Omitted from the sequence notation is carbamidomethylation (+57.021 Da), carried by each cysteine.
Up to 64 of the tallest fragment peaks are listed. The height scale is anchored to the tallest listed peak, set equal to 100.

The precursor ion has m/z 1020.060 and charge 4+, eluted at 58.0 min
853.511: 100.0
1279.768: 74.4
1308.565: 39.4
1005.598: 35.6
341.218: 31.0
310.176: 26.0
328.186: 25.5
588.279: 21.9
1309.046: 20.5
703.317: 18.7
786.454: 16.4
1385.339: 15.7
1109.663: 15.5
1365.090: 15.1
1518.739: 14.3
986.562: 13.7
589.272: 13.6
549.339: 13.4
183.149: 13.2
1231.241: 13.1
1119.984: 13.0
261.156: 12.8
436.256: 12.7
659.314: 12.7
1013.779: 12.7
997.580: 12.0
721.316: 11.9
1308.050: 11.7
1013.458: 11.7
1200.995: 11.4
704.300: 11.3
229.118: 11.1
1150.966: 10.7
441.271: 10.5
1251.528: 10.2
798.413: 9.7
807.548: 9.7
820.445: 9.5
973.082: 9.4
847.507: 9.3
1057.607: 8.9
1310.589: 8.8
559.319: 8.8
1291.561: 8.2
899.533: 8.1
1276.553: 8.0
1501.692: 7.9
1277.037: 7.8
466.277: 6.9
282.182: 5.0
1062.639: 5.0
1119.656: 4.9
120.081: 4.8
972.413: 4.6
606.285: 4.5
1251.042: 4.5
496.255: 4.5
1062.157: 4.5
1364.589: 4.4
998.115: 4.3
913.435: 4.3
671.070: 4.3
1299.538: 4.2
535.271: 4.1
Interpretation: SSFGNLDPFGTGQ[Deamidated]PLPPLQIPQQTAQHSIVLPLKKPPK, tentative or SSFGNLDPFGTGQPLPPLQIPQQTAQHSIVLPLKKPPK isolated at M+1, speculative
Matched peaks (top candidate): 120.081: Imm-F; 229.118: internal-LD; 341.218: y3; 436.256: internal-PPLQ; 549.339: internal-PPLQI; 588.279: b6-H2O; 589.272: b6-NH3; 606.285: b6; 704.300: b7-NH3; 721.316: b7; 807.548: y7; 853.511: y23(3+); 1005.598: y18(2+); 1119.656: y31(3+); 1119.984: y31(3+) 13C; 1231.241: y22(2+); 1279.768: y23(2+); 1291.561: b13-H2O; 1501.692: b15-H2O

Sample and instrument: The sample comes from Homo sapiens. Fragmentation was done with HCD.